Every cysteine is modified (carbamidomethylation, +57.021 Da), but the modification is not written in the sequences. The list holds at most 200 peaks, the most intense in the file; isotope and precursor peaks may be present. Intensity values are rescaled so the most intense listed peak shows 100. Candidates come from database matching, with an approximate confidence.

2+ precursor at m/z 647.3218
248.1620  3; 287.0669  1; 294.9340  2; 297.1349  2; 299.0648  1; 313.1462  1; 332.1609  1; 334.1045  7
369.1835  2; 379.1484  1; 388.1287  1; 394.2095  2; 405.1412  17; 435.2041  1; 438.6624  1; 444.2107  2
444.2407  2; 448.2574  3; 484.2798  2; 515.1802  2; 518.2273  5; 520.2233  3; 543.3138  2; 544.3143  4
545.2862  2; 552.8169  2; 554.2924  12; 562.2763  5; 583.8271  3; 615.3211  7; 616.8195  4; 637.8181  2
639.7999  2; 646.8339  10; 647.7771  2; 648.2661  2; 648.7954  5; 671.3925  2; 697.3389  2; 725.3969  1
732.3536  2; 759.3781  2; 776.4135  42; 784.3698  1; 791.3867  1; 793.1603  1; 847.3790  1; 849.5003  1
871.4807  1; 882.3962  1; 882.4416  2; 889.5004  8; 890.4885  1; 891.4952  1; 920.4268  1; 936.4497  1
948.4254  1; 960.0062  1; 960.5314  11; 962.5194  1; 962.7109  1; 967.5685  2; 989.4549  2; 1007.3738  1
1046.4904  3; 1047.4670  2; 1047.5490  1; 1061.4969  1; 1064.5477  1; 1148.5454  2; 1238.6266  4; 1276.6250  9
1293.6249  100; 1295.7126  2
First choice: GEM(ox)AIK(hib)DAQTK
Chance of being right: 90%
Modified residues: oxidation on M3 and hydroxyisobutyrylation on K6
Chemical formula: C53H92N14O21S
Monoisotopic mass: 1292.6282 Da
Explained intensity: 67%
Bond coverage: 7 of 10
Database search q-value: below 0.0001
From protein: Keratin, type II cytoskeletal 8 (Krt8, P11679)
Protein positions: 348-358
Species: Mus musculus
Labelled peaks: y(2) (248.1620), int. M(ox)AI (332.1609), b(3) (334.1045), b(4) (405.1412), b(5) (518.2273), y(9)-H2O++ (545.2862), y(9)++ (554.2924), y(5) (562.2763), p-CH4SO++ (615.3211), b(6) (732.3536), y(6)-NH3 (759.3781), y(6) (776.4135), b(7) (847.3790), y(7)-H2O (871.4807), y(7) (889.5004), y(8) (960.5314), b(9) (1046.4904), p (1293.6249)

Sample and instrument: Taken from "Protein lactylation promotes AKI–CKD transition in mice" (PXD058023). Sample: Mus musculus. Sample details: material: kidney. Proteins were digested with trypsin. MS instrument: timsTOF Pro. The peak lists were processed by MaxQuant, which moves fragments of known charge to their 1+ m/z.